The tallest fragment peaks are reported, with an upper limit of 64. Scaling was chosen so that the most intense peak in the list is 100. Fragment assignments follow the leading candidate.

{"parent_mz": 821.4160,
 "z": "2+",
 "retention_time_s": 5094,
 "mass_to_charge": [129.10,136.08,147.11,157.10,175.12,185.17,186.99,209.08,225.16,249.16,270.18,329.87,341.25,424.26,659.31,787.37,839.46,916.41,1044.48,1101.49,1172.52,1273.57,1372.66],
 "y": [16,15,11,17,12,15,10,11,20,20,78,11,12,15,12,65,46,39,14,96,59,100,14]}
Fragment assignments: 129.10 a2, 136.08 imm Y, 157.10 b2, 175.12 y1, 270.18 b3, 659.31 y5, 787.37 y7, 916.41 y8, 1044.48 y9, 1101.49 y10, 1172.52 y11, 1273.57 y12, 1372.66 y13
Candidate: GVLVTAGQEGASYSFR (secure, 99%)
Modified residues: none
Chemical formula: C72H112N20O24
Theoretical neutral mass: 1640.8158 Da
Bond coverage: 10 of 15
Organism: Chlamydomonas reinhardtii
Neutral mass: 1640.817 Da
Order not fixed by the main ion series: G1-V2, G10-A11, S12-F15

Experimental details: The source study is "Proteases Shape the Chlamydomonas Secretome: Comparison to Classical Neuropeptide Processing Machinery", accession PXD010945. The biological material was derived from Chlamydomonas reinhardtii. Soluble secretome of mating Chlamydomonas reinhardtii gametes (plus and minus mixed) was analysed to find proteases and cleaved extracellular matrix proteins such as pherophorins. Proteins were fractionated by SDS-PAGE gel slices and identified by LC-MS/MS. Runs are replicate secretome preparations without a comparison between conditions. The sample was digested using trypsin. The spectra were recorded on Orbitrap Fusion.